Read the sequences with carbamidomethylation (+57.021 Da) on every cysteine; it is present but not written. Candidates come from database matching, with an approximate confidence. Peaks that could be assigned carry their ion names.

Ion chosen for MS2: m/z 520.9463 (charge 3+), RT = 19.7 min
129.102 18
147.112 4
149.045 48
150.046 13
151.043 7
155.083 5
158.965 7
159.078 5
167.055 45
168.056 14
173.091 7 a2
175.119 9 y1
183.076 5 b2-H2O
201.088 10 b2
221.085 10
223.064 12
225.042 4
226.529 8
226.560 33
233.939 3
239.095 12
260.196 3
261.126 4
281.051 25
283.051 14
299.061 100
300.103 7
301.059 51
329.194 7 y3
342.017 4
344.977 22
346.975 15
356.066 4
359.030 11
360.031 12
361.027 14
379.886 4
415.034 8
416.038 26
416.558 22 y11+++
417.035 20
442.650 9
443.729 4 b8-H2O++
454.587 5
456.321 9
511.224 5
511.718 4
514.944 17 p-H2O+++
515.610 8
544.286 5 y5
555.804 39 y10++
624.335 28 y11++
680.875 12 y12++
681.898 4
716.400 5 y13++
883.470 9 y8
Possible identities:
* EALHARPEINTPGR, confident
Monoisotopic mass: 1559.8168 Da
Precursor mass error: +0.1 ppm
Intensity explained: 22%
Backbone bonds with an ion: 8 of 13
Precursor neutral mass: 1559.817 Da
Order not fixed by the main ion series: A5-R6, P7-I9, N10-T11, P12-G13

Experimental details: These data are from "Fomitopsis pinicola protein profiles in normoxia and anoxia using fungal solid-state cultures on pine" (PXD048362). Organism: Fomitopsis pinicola. Shotgun proteomics compared the brown-rot fungus Fomitopsis pinicola grown in solid-state culture on pine wood under normoxia (air) and anoxia (nitrogen). The aim was to characterise the molecular changes, including wood-degrading enzymes, induced by each atmosphere. Enzymatic digestion was performed using trypsin. The instrument was Orbitrap Exploris 480.